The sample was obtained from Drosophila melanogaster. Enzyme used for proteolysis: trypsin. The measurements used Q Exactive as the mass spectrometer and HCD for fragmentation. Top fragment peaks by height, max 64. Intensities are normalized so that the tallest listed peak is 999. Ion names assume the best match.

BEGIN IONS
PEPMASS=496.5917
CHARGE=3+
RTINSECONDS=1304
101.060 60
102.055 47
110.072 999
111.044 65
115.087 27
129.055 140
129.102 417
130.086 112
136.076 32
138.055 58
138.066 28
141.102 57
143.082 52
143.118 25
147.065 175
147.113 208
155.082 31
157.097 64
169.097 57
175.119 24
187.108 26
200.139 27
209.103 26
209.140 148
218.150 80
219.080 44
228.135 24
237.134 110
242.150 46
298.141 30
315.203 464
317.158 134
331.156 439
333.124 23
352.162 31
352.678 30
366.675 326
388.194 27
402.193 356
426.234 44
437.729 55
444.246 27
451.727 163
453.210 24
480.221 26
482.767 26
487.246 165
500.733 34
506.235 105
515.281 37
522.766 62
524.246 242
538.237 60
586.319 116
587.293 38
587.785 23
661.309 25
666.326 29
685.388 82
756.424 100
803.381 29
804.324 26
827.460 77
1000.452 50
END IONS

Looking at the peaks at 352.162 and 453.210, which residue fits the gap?
Observed 101.048, residue mass 101.048, matched to threonine (T).

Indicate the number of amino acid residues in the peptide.
The peptide has 15 residues.

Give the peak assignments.
y1 = 147.113, y2 = 218.150, y3 = 315.203, y4 = 444.246, y5 = 515.281, y6 = 586.319, y7 = 685.388, y8 = 756.424, y9 = 827.460, y10 2+ = 482.767, b2 = 237.134, b3 = 352.162, b4 = 453.210, b5 = 524.246, b6 = 661.309, b6 2+ = 331.156, b7 2+ = 366.675, b8 = 803.381, b8 2+ = 402.193, b9 2+ = 451.727, b10 2+ = 487.246, b11 2+ = 522.766, y1-H2O = 129.102, y1-NH3 = 130.086, y2-H2O = 200.139, y4-H2O = 426.234, b5-H2O = 506.235, a2 = 209.140, internal AA-CO = 115.087, internal PA-CO = 141.102, internal AA = 143.082, internal PA = 169.097, internal AH = 209.103, internal AAV = 242.150, internal AEP = 298.141, immonium E = 102.055, immonium H = 110.072

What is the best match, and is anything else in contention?
HVDTAHAAVAAEPAK
Estimated confidence: 99%

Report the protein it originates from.
LD29862p (Q4QQB6), residues 198 to 212; number of other genes with the same peptide: 1.